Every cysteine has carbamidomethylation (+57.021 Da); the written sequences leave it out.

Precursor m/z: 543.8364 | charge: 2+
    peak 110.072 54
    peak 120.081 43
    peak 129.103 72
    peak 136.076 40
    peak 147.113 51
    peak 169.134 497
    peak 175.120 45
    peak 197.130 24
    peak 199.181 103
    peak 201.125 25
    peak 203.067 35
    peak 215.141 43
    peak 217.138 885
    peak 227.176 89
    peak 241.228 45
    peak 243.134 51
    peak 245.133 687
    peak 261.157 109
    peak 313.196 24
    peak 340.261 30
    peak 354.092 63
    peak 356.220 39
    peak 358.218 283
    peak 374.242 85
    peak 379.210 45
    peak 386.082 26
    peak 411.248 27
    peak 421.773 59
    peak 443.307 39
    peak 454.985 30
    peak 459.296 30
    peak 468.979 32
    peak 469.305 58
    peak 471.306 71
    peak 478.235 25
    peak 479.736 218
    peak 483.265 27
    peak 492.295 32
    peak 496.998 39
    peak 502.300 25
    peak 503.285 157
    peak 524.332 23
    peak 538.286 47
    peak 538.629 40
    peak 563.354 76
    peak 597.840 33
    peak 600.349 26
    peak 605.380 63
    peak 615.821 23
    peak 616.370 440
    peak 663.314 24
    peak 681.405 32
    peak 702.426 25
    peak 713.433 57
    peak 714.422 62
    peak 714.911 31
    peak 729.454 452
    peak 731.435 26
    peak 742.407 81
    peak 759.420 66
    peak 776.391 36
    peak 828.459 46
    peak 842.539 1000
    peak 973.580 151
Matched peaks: y1 +K = 147.113 | y2 +N = 261.157 | y3 +I = 374.242 | y4 +E = 503.285 | y5 +L = 616.370 | y6 +L = 729.454 | y7 +L = 842.539 | y7^2 = 421.773 | y8 +M = 973.580 | b2 +LM = 245.133 | b3 +L = 358.218 | b4 +L = 471.306 | b6 +LE = 713.433 | y1-H2O = 129.103 | a2 = 217.138 | a4 = 443.307 | internal-LL-CO = 199.181 | internal-LE-CO = 215.141 | internal-LL = 227.176 | internal-LE = 243.134 | internal-LLL = 340.261 | internal-LLE = 356.220 | internal-LLLE = 469.305
Peptide matches:
1) LMLLLEINK (firm, 99%)
Modifications: none; Molecular formula: C50H91N11O13S; Monoisotopic mass: 1085.6519 Da; Explained intensity: 69%; From protein: Alpha-catulin (CTNNAL1, Q9UBT7); Protein positions: 654-662; Protein's organism: Homo sapiens; Residues the ladder does not order: none

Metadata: Material from Homo sapiens was analysed. The proteins were cleaved with trypsin. How were the ions fragmented? By HCD.